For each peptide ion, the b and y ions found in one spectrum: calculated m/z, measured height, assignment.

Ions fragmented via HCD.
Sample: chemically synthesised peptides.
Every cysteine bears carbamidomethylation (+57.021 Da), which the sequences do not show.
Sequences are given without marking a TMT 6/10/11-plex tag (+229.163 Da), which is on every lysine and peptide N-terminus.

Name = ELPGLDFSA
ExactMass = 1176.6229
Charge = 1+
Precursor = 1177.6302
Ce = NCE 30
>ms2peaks
1) 359.21 Th, 0.70 "b1+"
2) 472.30 Th, 1.00 "b2+"
3) 569.35 Th, 0.06 "b3+"
4) 626.37 Th, 0.17 "b4+"
5) 706.34 Th, 0.47 "y7+"
6) 739.46 Th, 0.16 "b5+"
7) 819.42 Th, 0.14 "y8+"
8) 854.48 Th, 0.66 "b6+"
9) 1001.55 Th, 0.14 "b7+"
10) 1088.58 Th, 0.07 "b8+"
//

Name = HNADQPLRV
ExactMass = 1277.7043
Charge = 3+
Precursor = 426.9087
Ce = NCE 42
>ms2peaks
1) 184.12 Th, 0.23 "b1++"
2) 241.14 Th, 0.64 "b2++"
3) 242.67 Th, 0.04 "y4++"
4) 274.19 Th, 0.08 "y2+"
5) 276.66 Th, 0.11 "b3++"
6) 334.17 Th, 0.10 "b4++"
7) 367.23 Th, 1.00 "b1+"
8) 387.27 Th, 0.17 "y3+"
9) 481.27 Th, 0.34 "b2+"
10) 484.32 Th, 0.48 "y4+"
11) 552.31 Th, 0.06 "b3+"
12) 612.38 Th, 0.12 "y5+"
13) 667.34 Th, 0.16 "b4+"
14) 727.41 Th, 0.04 "y6+"
//

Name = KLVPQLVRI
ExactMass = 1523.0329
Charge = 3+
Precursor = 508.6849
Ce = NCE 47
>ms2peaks
1) 132.10 Th, 0.01 "y1+"
2) 288.20 Th, 0.07 "y2+"
3) 294.22 Th, 0.77 "b1++"
4) 350.76 Th, 0.66 "b2++"
5) 387.27 Th, 0.10 "y3+"
6) 400.29 Th, 1.00 "b3++"
7) 448.82 Th, 0.04 "b4++"
8) 500.36 Th, 0.05 "y4+"
9) 512.85 Th, 0.42 "b5++"
10) 569.39 Th, 0.05 "b6++"
11) 587.43 Th, 0.15 "b1+"
12) 618.93 Th, 0.02 "b7++"
13) 628.41 Th, 0.19 "y5+"
14) 700.51 Th, 0.07 "b2+"
15) 725.47 Th, 0.26 "y6+"
16) 799.58 Th, 0.06 "b3+"
17) 824.54 Th, 0.11 "y7+"
18) 937.62 Th, 0.04 "y8+"
19) 1024.69 Th, 0.02 "b5+"
//

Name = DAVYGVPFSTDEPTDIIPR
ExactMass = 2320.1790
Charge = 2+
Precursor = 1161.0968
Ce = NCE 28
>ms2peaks
1) 175.12 Th, 0.01 "y1+"
2) 272.17 Th, 0.12 "y2+"
3) 345.20 Th, 0.11 "b1+"
4) 385.26 Th, 0.05 "y3+"
5) 416.23 Th, 0.11 "b2+"
6) 498.34 Th, 0.34 "y4+"
7) 515.30 Th, 0.31 "b3+"
8) 613.37 Th, 0.01 "y5+"
9) 678.37 Th, 0.20 "b4+"
10) 735.39 Th, 0.25 "b5+"
11) 744.37 Th, 0.02 "y13++"
12) 811.47 Th, 0.19 "y7+"
13) 834.46 Th, 1.00 "b6+"
14) 940.51 Th, 0.31 "y8+"
15) 1055.54 Th, 0.03 "y9+"
16) 1078.58 Th, 0.04 "b8+"
17) 1156.58 Th, 0.03 "y10+"
18) 1165.61 Th, 0.02 "b9+"
19) 1243.62 Th, 0.03 "y11+"
20) 1381.68 Th, 0.15 "b11+"
21) 1390.68 Th, 0.01 "y12+"
22) 1487.74 Th, 0.53 "y13+"
23) 1510.73 Th, 0.06 "b12+"
24) 1643.83 Th, 0.07 "y15+"
25) 1806.89 Th, 0.05 "y16+"
26) 1977.00 Th, 0.01 "y18+"
//